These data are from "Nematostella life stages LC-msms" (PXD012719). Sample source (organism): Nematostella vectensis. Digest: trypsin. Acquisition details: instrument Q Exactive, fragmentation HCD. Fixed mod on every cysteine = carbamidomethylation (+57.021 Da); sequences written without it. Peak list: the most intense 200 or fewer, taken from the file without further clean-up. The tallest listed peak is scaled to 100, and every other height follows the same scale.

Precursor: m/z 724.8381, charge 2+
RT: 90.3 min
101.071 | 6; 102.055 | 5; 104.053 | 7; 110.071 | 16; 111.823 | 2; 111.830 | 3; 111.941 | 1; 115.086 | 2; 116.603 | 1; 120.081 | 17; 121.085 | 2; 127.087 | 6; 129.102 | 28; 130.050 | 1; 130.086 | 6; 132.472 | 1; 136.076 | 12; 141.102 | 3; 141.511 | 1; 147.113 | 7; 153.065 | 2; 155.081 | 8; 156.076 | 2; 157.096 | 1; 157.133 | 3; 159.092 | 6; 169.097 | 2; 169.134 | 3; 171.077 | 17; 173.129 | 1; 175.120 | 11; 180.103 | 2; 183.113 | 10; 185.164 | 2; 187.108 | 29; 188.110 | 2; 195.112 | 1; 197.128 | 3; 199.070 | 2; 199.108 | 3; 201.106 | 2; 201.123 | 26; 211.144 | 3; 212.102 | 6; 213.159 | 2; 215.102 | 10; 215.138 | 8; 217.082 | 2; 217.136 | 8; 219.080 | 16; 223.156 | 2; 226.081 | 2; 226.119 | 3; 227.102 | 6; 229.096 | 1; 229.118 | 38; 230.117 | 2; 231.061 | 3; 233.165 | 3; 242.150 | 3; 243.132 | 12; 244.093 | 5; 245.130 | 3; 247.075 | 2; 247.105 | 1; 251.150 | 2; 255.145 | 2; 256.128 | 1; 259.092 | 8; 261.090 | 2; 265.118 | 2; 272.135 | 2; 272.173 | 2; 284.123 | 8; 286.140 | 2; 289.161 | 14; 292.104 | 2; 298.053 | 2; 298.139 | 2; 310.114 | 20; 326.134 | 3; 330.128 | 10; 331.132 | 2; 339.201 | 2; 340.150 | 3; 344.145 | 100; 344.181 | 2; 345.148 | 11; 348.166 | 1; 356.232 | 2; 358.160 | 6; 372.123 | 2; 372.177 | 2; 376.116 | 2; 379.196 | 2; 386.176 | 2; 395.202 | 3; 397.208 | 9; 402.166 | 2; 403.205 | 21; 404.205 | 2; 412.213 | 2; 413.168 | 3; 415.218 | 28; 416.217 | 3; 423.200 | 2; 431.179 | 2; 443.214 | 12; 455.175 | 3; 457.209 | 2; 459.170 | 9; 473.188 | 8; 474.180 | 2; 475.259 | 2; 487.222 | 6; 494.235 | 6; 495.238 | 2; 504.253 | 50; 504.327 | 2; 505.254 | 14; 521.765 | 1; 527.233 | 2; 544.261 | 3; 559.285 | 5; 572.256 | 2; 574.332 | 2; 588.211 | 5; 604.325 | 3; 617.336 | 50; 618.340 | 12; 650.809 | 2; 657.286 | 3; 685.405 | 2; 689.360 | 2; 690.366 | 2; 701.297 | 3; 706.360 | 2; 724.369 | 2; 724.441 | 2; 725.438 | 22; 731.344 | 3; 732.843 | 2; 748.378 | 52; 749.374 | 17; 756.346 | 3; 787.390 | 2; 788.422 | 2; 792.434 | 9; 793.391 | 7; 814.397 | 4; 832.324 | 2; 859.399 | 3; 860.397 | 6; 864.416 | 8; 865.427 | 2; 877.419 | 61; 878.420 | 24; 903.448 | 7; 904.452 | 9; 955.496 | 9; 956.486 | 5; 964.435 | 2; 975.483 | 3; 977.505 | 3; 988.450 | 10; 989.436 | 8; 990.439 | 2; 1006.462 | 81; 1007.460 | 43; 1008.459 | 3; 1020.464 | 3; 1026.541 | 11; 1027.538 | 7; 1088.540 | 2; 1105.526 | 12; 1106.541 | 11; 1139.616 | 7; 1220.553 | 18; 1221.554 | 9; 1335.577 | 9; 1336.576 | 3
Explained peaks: y1 = 175.120, y2 = 289.161, y3 = 403.205, y4 = 504.253, y5 = 617.336, y6 = 748.378, y7 = 877.419, y8 = 1006.462, y9 = 1105.526, y10 = 1220.553, y11 = 1335.577, b2 = 229.118, b3 = 344.145, b4 = 443.214, b5 = 572.256, b6 = 701.297, y2-NH3 = 272.135, y3-NH3 = 386.176, y4-NH3 = 487.222, y6-NH3 = 731.344, y7-H2O = 859.399, y7-NH3 = 860.397, y8-H2O = 988.450, y8-NH3 = 989.436, y9-H2O²⁺ = 544.261, b3-H2O = 326.134, a2 = 201.123, a4 = 415.218, int(DV-CO) = 187.108, int(LT-H2O) = 197.128, int(DV) = 215.102, int(LT) = 215.138, int(ML-CO) = 217.136, int(DD) = 231.061, int(ML) = 245.130, int(EE) = 259.092, int(EM) = 261.090, int(DDV) = 330.128, int(VEE-H2O) = 340.150, int(VEE) = 358.160, int(DDVE) = 459.170, int(DVEE) = 473.188, imm. E = 102.055, imm. M = 104.053, int(DV-CO) 13C = 188.110, int(DDV) 13C = 331.132, b3 13C = 345.148, y3 13C = 404.205, y4 13C = 505.254, y5 13C = 618.340, y7 13C = 878.420, y8-NH3 13C = 990.439, y8 13C = 1007.460, y8 13C2 = 1008.459, y10 13C = 1221.554, y11 13C = 1336.576
Peptide call: LDDVEEMLTNNR
Certainty: 0.99
Monoisotopic mass: 1447.6613 Da; Bonds covered: 11 of 11; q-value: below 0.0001
Probable second peptide in the scan: DMGPEYEDMELASFHSTSK/3 at m/z 725.31, with y1 = 147.113, b2 = 247.075, y5 = 559.285, y8 = 864.416, y9 = 977.505, y10 = 1106.541